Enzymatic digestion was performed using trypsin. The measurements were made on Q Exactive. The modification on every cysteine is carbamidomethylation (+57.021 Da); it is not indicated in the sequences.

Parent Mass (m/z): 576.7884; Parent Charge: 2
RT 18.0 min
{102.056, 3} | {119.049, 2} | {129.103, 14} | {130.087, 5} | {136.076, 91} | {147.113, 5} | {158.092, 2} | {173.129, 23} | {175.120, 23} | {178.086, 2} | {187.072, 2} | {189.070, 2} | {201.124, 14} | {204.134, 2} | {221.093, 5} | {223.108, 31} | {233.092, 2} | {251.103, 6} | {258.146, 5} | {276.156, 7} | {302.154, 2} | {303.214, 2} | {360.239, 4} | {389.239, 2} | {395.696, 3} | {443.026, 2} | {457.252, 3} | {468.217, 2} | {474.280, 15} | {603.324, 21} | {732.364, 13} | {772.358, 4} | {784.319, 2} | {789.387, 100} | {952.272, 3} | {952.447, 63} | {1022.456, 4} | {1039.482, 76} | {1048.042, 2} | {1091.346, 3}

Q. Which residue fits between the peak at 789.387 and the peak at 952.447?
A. Subtraction gives 163.060, which matches the residue mass of tyrosine (Y) (163.063).

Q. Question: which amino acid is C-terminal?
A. Arginine (R)

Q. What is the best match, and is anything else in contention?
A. ISYGEENGKR (almost certain, 99%)

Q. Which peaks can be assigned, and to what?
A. {"imm(E)": 102.056, "imm(Y)": 136.076, "y1-17": 158.092, "a2": 173.129, "y1": 175.120, "internal GE": 187.072, "b2": 201.124, "internal YG": 221.093, "internal SY-28": 223.108, "internal SY-18": 233.092, "internal SY": 251.103, "y2": 303.214, "y3": 360.239, "y4-17": 457.252, "y8-17^2": 468.217, "y4": 474.280, "y5": 603.324, "y6": 732.364, "y7-17": 772.358, "y7": 789.387, "y8": 952.447, "y9-17": 1022.456, "y9": 1039.482}

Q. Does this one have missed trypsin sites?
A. 1 missed, following K9.

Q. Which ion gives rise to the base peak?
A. The identity of the m/z 789.387 peak is y7: the last 7 residues (GEENGKR), charge 1+.

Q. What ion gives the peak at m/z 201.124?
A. m/z 201.124 represents b2, namely the first 2 residues (IS), charge 1+.